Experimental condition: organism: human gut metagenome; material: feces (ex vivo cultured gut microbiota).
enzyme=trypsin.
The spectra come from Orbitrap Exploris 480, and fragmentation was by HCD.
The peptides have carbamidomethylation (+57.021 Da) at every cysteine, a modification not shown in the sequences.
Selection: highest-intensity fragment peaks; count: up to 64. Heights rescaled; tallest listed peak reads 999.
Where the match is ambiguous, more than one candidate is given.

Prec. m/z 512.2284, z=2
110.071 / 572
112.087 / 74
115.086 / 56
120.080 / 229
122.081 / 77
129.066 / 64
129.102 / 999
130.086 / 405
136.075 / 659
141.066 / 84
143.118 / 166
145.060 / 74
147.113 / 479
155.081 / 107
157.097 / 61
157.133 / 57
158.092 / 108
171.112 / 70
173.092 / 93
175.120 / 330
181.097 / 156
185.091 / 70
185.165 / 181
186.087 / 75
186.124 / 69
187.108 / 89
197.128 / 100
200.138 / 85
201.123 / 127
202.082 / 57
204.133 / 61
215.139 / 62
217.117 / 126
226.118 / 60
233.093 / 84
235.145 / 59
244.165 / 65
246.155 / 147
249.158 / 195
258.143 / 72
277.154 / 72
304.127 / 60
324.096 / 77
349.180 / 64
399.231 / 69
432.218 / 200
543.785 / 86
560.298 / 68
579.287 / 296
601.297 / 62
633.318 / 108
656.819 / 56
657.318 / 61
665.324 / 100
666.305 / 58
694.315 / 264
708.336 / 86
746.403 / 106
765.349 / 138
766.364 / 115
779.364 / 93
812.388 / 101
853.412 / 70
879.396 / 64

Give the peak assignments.
y(1) at 175.120, y(2) at 246.155, y(4) at 432.218, y(5) at 579.287, y(6) at 694.315, y(7) at 765.349, y(8) at 879.396, b(2) at 145.060, y(1)-NH3 at 158.092, imm R-NH3 at 112.087, imm F at 120.080

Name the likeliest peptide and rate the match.
1. GSNADFGEAR [confident]

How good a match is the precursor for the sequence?
The deviation from the calculated m/z of 512.2281 is +0.5 ppm.

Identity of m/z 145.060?
m/z 145.060 = b(2); the first 2 residues (GS), charge 1+.

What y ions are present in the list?
y1, y2, y4, y5, y6, y7 and y8.

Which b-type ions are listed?
b2.